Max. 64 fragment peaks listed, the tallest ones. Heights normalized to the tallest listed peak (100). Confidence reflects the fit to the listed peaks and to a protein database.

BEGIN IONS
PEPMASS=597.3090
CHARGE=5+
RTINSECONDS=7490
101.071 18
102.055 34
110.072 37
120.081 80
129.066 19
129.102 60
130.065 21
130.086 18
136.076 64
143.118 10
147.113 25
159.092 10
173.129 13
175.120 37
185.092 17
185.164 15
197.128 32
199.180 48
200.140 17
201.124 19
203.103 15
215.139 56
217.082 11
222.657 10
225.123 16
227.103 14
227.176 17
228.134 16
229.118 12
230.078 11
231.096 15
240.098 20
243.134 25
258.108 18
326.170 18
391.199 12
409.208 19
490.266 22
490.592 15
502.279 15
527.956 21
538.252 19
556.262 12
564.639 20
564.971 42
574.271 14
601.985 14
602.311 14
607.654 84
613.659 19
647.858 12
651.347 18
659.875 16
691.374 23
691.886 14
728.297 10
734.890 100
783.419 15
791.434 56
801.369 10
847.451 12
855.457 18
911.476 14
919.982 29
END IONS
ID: ELTTEIDNNIEQISSYKSEITELRR with an M+1 precursor [strong, 90%]
Elemental formula: C126H209N35O48 | Intensity explained: 54% | Measured neutral mass: 2981.509 Da (M+1 peak) | Stretches of unproven order: E1-L2, T3-E5, I6-N9, Y16-K17, S18-E22, L23-R24
Assignments: 175.120 [y1 +R]; 222.657 [y3 2+ +LR]; 502.279 [y8 2+]; 647.858 [y10 2+ +YK]; 691.374 [y11 2+ +S]; 734.890 [y12 2+ +S]; 490.266 [y12 3+]; 791.434 [y13 2+ +I]; 527.956 [y13 3+]; 855.457 [y14 2+ +Q]; 919.982 [y15 2+ +E]; 613.659 [y15 3+]; 651.347 [y16 3+ +I]; 243.134 [b2 +EL]; 574.271 [b5 +TTE]; 911.476 [y15-NH3 2+]; 225.123 [b2-H2O]; 326.170 [b3-H2O]; 556.262 [b5-H2O]; 102.055 [a1]; 215.139 [a2]; 173.129 [IS-CO internal]; 185.092 [TT-H2O internal]; 200.140 [NI-CO internal]; 201.124 [IS internal]; 203.103 [TT internal]; 217.082 [SE internal]; 228.134 [NI internal]; 229.118 [ID internal]; 230.078 [DN internal]; 231.096 [TE internal]; 240.098 [EQ-H2O internal]; 258.108 [EQ internal]; 101.071 [imm. Q]; 136.076 [imm. Y]

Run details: The sample material stems from Homo sapiens. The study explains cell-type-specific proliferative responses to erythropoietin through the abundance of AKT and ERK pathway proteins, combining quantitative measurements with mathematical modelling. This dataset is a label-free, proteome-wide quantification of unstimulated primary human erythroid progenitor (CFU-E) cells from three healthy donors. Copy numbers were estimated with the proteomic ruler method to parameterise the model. The digesting enzyme was trypsin. Fragmentation was done with HCD.